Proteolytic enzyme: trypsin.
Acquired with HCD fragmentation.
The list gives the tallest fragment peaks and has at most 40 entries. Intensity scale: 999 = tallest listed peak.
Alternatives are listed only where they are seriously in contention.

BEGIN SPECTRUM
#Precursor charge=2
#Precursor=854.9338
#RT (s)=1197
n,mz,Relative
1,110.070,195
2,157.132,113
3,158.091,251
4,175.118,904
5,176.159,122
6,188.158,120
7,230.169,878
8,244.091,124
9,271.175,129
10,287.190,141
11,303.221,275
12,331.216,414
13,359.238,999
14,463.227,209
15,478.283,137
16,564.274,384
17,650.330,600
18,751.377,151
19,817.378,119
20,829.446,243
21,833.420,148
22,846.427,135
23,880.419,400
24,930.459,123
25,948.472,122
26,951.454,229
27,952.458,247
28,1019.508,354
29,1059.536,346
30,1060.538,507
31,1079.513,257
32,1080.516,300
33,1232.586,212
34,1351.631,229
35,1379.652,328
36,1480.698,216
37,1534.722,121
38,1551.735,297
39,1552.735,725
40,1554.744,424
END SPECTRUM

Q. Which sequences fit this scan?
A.
- [+229.1629]-TFGDTEAQVGDALR, 0.99

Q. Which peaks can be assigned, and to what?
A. y1 175.12, y3 359.24, y8 829.45, y10 1059.54, b1 331.22, b2 478.28, b4 650.33, b5 751.38, b6 880.42, b7 951.45, b8 1079.51, y1-NH3 158.09, y2-NH3 271.18, a1 303.22, precursor-NH3++ 846.43, internal GDA 244.09, intact tag 230.17, b7 isotope 952.46, b8 isotope 1080.52

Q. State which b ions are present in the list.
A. b1, b2, b4, b5, b6, b7 and b8.

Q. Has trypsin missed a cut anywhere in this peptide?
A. It has none.